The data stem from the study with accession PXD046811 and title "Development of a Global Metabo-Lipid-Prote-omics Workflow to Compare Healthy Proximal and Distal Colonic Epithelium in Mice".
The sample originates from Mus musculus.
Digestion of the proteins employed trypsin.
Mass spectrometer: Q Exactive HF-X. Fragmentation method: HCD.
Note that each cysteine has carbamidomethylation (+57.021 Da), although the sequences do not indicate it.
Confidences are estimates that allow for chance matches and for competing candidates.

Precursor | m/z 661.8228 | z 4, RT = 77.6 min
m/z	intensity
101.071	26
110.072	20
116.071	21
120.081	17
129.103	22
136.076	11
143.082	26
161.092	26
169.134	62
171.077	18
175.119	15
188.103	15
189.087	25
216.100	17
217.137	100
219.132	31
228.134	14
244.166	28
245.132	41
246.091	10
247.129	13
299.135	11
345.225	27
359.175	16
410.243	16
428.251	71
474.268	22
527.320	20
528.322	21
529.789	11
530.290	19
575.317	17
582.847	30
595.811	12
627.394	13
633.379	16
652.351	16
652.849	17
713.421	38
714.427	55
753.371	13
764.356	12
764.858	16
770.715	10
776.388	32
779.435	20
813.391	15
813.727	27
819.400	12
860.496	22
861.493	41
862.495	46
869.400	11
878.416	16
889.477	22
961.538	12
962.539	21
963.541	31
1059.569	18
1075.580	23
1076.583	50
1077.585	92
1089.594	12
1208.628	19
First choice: STQAAEDKEEESLHSIISNTEAVR (prob. 0.90)
Elemental formula: C108H178N32O45
Mass error: -0.1 ppm
Intensity explained: 21%
Bonds covered: 8 of 23
Cleavage: one end was not made by the enzyme
Assigned peaks: 175.119 [y1], 345.225 [y3], 474.268 [y4], 575.317 [y5], 776.388 [y7], 889.477 [y8], 1089.594 [y10], 819.400 [y22 3+], 189.087 [b2], 878.416 [b16 2+], 1208.628 [y11-H2O], 171.077 [b2-H2O], 299.135 [b3-H2O], 869.400 [b16-H2O 2+], 161.092 [a2], 101.071 [Imm-Q], 110.072 [Imm-H]